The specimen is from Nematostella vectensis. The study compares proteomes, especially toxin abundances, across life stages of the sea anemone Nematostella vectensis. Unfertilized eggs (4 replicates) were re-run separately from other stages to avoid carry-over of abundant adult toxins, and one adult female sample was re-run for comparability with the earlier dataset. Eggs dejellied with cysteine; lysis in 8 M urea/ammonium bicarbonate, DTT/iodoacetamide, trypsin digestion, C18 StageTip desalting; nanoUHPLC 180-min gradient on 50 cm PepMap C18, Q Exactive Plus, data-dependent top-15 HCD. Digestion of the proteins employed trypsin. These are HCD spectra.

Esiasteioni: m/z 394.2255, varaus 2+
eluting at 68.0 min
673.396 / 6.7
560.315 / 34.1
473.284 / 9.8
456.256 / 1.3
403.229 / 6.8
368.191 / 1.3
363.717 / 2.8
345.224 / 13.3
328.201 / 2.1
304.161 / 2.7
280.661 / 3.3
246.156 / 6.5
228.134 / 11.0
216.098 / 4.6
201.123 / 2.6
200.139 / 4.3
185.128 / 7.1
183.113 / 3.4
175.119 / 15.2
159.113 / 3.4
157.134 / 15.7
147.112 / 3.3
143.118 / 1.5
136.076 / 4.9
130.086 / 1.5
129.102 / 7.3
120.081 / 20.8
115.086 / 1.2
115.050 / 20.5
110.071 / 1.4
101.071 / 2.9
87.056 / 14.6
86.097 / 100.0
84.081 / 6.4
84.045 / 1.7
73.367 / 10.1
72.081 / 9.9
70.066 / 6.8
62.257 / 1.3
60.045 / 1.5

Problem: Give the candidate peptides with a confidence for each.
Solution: {"LNSQVAR": "95%"}

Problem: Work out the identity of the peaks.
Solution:
ion	m/z
immonium S	60.045
immonium V	72.081
immonium Q-NH3	84.045
immonium L/I	86.097
immonium N	87.056
immonium Q	101.071
y_1	175.119
a_2	200.139
internal SQ	216.098
b_2	228.134
y_2	246.156
y_5++	280.661
y_3-NH3	328.201
y_3	345.224
y_4-NH3	456.256
y_4	473.284
y_5	560.315

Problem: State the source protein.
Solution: Folate receptor-like domain-containing protein (NEMVEDRAFT_v1g236292, A7RFR7), residues 222 to 228.